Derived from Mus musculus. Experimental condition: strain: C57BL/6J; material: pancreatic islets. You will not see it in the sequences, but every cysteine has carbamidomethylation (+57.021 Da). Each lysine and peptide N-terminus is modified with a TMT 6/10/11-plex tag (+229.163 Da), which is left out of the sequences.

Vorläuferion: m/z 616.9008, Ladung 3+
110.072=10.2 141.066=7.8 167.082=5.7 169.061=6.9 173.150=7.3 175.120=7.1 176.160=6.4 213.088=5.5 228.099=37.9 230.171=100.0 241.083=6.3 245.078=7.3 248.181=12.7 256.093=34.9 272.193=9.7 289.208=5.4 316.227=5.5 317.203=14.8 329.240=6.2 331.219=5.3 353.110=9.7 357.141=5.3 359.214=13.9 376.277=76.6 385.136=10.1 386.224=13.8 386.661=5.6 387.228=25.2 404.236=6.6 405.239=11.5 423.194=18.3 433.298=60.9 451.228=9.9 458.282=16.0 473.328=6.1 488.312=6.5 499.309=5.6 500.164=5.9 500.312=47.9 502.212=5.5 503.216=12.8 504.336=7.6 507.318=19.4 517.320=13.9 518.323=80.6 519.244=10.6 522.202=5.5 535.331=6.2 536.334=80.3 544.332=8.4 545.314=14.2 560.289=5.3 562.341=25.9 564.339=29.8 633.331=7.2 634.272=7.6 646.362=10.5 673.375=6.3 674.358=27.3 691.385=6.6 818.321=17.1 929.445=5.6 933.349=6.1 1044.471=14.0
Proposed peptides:
  ECDS(+79.97)DDS(+79.97)SGMK (50%)
  ECDS(+79.97)DDSS(+79.97)GMK (35%)
  ECDSDDS(+79.97)S(+79.97)GMK (10%)
The site of the modification is ambiguous.
Species: Mus musculus
What each peak is, taking the likeliest candidate: 230.171 [whole tag]; 331.219 [a1+]; 359.214 [b1+]; 376.277 [y1+]; 507.318 [y2+]; 519.244 [b2+]; 564.339 [y3+]; 634.272 [b3+]; 818.321 [b5-H3PO4+]; 933.349 [b6-H3PO4+]